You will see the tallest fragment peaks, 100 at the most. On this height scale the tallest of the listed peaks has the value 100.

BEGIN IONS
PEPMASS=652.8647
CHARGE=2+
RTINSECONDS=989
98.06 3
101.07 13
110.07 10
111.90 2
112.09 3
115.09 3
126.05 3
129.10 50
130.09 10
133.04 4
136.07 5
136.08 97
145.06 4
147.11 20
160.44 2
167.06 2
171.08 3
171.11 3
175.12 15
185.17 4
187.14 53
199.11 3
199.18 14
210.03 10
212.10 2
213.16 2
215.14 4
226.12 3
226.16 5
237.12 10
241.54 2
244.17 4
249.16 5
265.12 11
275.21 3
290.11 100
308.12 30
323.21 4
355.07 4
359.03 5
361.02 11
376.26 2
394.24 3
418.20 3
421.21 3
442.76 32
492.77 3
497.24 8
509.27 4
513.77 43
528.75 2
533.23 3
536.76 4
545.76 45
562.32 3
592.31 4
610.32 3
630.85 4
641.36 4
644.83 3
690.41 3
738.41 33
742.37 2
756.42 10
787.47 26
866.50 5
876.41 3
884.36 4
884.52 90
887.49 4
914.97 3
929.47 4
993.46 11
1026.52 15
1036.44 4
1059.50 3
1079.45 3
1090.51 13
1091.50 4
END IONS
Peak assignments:
| m/z | ion |
|---|---|
| 147.11 | y1 +K |
| 275.21 | y2 +K |
| 376.26 | y3 +T |
| 562.32 | y5 +GE |
| 690.41 | y6 +K |
| 787.47 | y7 +P |
| 394.24 | y7(2+) |
| 884.52 | y8 +P |
| 442.76 | y8(2+) |
| 145.06 | b1 +[Carbamyl]-T |
| 308.12 | b2 +Y |
| 421.21 | b3 +I |
| 929.47 | b8 |
| 129.10 | y1-H2O |
| 130.09 | y1-NH3 |
| 290.11 | b2-H2O |
| 226.16 | internal PK |
| 323.21 | internal PPK |
| 509.27 | internal PPKGE |
| 610.32 | internal PPKGET |
| 641.36 | internal PKGETK |
| 136.08 | Imm-Y |
Sequences that fit:
1. [Carbamyl]-TYIPPKGETKK | almost certain
Mods: carbamylation on the N-terminus; Formula: C59H97N15O18; Precursor mass error: +1.0 ppm; Cleavages seen: 9 of 10; Neutral mass: 1303.715 Da; Order not shown by the fragments: G7-E8

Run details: Species: Homo sapiens. Conditions of this sample: material: lung tissue; clinical group: lung squamous cell carcinoma tumor; method: label-free LC-MS/MS, Q Exactive, basic reversed-phase fractionation; fraction: bRPLC fraction 02. Proteins were proteolysed with trypsin. Fragmentation was done with HCD.